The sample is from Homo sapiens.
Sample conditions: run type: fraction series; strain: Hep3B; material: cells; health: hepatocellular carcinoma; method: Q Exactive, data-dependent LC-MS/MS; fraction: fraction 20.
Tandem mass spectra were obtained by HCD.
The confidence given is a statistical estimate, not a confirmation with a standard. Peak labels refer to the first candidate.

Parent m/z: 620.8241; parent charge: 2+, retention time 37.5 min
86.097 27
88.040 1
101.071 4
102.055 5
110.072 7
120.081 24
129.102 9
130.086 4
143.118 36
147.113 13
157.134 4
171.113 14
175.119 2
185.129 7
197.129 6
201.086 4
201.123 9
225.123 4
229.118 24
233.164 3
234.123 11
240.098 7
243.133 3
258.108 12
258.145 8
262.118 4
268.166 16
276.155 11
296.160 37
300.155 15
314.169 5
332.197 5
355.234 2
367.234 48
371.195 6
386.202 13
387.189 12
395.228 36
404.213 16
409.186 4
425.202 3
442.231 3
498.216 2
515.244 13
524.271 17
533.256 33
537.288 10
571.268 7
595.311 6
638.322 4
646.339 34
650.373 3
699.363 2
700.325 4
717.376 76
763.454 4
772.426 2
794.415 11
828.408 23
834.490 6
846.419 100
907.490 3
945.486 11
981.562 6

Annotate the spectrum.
[(86.097, "L/I immonium"), (101.071, "Q immonium"), (102.055, "E immonium"), (129.102, "y1-H2O"), (130.086, "y1-NH3"), (143.118, "internal AV-CO"), (147.113, "y1"), (157.134, "internal LA-CO"), (171.113, "internal AV"), (185.129, "internal LA"), (197.129, "a2"), (201.086, "internal EA"), (201.123, "internal VE-CO"), (225.123, "b2"), (229.118, "internal VE"), (240.098, "internal EQ-H2O"), (243.133, "internal LE"), (258.108, "internal EQ"), (258.145, "y2-H2O"), (268.166, "a3"), (276.155, "y2"), (296.160, "b3"), (300.155, "internal AVE"), (314.169, "internal EAL"), (367.234, "a4"), (371.195, "internal LEQ"), (386.202, "y3-H2O"), (387.189, "y3-NH3"), (395.228, "b4"), (404.213, "y3"), (442.231, "internal ALEQ"), (515.244, "y4-H2O"), (524.271, "b5"), (533.256, "y4"), (595.311, "b6"), (646.339, "y5"), (699.363, "y6-H2O"), (717.376, "y6"), (828.408, "y7-H2O"), (846.419, "y7"), (945.486, "y8")]

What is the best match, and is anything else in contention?
[-17.0265]-QLAVEALEQEK (prob. 99%)